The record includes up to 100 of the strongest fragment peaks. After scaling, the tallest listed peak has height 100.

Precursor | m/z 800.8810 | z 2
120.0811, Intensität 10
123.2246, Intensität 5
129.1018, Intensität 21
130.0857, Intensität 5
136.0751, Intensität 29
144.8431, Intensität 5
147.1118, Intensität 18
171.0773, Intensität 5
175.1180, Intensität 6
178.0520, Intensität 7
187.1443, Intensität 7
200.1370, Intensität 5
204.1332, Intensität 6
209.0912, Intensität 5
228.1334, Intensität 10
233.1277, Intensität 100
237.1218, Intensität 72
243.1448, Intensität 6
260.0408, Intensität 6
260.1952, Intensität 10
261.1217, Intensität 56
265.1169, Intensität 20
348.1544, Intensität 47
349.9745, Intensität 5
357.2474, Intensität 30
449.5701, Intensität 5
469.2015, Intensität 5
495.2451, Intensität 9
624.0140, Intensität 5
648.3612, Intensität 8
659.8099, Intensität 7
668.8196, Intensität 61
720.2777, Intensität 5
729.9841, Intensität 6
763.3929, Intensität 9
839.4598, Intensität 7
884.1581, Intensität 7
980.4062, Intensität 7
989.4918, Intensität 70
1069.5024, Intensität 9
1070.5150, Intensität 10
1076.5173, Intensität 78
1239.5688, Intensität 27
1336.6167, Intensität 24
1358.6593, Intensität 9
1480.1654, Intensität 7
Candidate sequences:
#1 TYPYSPEDQYPIK (0.99)
Mods: none
Elemental formula: C75H105N15O24
Calculated mass: 1599.7457 Da
Error: +1.1 ppm
Bonds covered: 9 of 12
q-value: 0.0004
From protein: Nicastrin (ncstn, Q54JT7)
Location: 119-131
Organism: Dictyostelium discoideum
Measured neutral mass: 1599.747 Da
Order taken from the database: T1-Y2, P6-E7, Q9-Y10
Peaks accounted for:
- 129.1018: y1-18
- 130.0857: y1-17
- 136.0751: Y immonium
- 147.1118: y1
- 233.1277: int(YP-28)
- 237.1218: a2
- 260.1952: y2
- 261.1217: int(YP)
- 265.1169: b2
- 348.1544: int(PYS)
- 357.2474: y3
- 495.2451: y8^2
- 648.3612: y5
- 659.8099: y11-18^2
- 668.8196: y11^2
- 763.3929: y6
- 989.4918: y8
- 1076.5173: y9
- 1239.5688: y10

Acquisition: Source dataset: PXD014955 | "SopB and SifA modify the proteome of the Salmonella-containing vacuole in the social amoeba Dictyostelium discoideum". Species in the dataset: Dictyostelium discoideum and Salmonella enterica subsp. enterica serovar Typhimurium str. 14028S. The sample: fraction: gel slice 3. Proteins were proteolysed with trypsin. The instrument in this experiment was Q Exactive; ions were fragmented by HCD.